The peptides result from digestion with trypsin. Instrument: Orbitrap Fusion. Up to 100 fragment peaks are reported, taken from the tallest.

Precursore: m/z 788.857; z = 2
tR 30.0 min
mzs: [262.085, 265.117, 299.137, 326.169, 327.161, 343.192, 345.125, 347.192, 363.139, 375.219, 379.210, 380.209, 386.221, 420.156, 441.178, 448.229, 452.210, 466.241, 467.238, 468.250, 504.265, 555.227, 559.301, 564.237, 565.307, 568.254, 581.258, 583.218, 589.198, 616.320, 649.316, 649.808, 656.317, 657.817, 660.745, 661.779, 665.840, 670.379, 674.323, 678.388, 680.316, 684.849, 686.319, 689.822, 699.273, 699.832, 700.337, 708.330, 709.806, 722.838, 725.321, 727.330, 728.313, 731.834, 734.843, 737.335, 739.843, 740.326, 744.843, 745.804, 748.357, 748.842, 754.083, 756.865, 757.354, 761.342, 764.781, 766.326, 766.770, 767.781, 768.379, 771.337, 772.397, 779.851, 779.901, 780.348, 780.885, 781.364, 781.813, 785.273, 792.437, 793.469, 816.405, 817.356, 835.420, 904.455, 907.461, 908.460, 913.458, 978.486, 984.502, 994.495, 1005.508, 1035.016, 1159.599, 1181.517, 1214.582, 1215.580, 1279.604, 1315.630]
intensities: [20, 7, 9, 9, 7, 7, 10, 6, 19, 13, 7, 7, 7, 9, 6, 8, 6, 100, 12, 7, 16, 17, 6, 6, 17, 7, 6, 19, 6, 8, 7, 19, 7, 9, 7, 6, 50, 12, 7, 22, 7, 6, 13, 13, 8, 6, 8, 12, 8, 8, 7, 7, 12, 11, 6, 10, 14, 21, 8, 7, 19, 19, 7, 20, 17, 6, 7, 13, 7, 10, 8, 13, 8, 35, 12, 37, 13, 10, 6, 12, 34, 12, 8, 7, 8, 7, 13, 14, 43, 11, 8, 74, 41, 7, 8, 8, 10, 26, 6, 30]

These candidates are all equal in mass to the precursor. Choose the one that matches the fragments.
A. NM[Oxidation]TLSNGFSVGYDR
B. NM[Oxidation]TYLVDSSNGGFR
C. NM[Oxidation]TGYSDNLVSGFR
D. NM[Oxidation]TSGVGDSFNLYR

Candidate C.

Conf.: 0.99
Labelled peaks: [(379.210, "y3"), (466.241, "y4"), (565.307, "y5"), (678.388, "y6"), (792.437, "y7"), (907.461, "y8"), (994.495, "y9"), (1214.582, "y11"), (1315.630, "y12"), (731.834, "y13++"), (262.085, "b2"), (363.139, "b3"), (420.156, "b4"), (583.218, "b5"), (785.273, "b7"), (448.229, "y4-H2O"), (649.316, "y12-H2O++"), (649.808, "y12-NH3++"), (699.832, "y13-CH4SO++"), (722.838, "y13-H2O++"), (299.137, "b3-CH4SO"), (345.125, "b3-H2O"), (779.851, "precursor-H2O++"), (780.348, "precursor-NH3++"), (700.337, "y13-CH4SO++ M+1"), (908.460, "y8 M+1")]